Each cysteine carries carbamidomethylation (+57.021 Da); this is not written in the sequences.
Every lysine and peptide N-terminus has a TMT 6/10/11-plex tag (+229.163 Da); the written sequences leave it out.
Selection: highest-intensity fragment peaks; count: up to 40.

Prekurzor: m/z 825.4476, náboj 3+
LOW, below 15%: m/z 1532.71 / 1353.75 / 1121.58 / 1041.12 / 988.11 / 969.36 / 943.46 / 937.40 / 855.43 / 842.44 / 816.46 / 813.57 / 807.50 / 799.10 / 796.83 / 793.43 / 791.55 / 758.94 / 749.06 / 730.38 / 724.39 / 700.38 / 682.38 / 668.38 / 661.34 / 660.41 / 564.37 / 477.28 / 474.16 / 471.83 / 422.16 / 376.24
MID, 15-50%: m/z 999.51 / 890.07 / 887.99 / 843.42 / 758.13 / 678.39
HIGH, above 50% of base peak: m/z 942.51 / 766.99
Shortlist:
1. QGSNNIVPNSINDTINSTK (confidence 99%)
Formula: C98[13C]8H178N28[15N]2O37
Calculated monoisotopic mass: 2473.3178 Da
Backbone bonds with an ion: 9 of 18
Source protein: Host cell factor 2 (HCFC2, Q9Y5Z7)
Taxon: Homo sapiens
Observed mass: 2473.321 Da
Residues whose order the peaks leave open: Q1-N5, P8-I11, N12-T14
Explained peaks: 376.24 = y1 | 422.16 = b6++ | 471.83 = b7++ | 477.28 = y2 | 564.37 = y3 | 660.41 = y4-H2O | 668.38 = b11-H2O++ | 678.39 = y4 | 730.38 = b5 | 758.13 = y12-H2O++ | 766.99 = y12++ | 791.55 = y5 | 807.50 = y13-H2O++ | 816.46 = y13++ | 842.44 = b14++ | 843.42 = b6 | 890.07 = b15-H2O++ | 942.51 = b7 | 943.46 = b7 13C | 999.51 = b17++ | 1041.12 = b18-H2O++ | 1121.58 = y8 | 1353.75 = b11 | 1532.71 = y12

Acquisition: The sample comes from Homo sapiens. Sample conditions: run type: fraction series; strain: Jurkat; material: cells; health: T-cell acute lymphoblastic leukemia cell line; time: 4 hours; tmt channels: vehicle (DMSO) x3, ALV1 1 µM, ALV2 1 µM; fraction: 1. Proteins were proteolysed with trypsin. The instrument was Orbitrap Fusion Lumos, and the fragmentation method was CID. The fragment scans are low resolution (about ±0.5 m/z).